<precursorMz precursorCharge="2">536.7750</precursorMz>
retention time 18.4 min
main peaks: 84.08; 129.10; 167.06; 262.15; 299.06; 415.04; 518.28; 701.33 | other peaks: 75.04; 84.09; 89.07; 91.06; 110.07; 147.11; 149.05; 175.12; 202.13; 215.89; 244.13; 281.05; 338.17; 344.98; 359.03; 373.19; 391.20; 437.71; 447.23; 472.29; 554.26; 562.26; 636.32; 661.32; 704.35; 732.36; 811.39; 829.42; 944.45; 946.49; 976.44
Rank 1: KDKFYESR
Estimated confidence: almost certain, 99%
PTMs: none; Molecular formula: C48H73N13O15; Intensity explained: 32%; Bond coverage: 7 of 7; From protein: Single-strand telomeric DNA-binding protein GBP2, putative (PF3D7_1006800, Q8IJX3); Residues: 105-112; Residues whose order the peaks leave open: none
Fragment annotation: y1+ +R (175.12) | y2+ +S (262.15) | y3+ +E (391.20) | y4+ +Y (554.26) | y5+ +F (701.33) | y6+ +K (829.42) | y7+ +D (944.45) | b2+ +KD (244.13) | b6+ (811.39) | y3-H2O+ (373.19) | K-NH3 immonium (84.08)

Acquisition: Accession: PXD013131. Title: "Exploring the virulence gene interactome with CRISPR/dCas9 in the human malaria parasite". The sample comes from Plasmodium falciparum 3D7. The sample: strain: 3D7. Enzyme: trypsin. Instrument and fragmentation method: Q Exactive HF-X, HCD.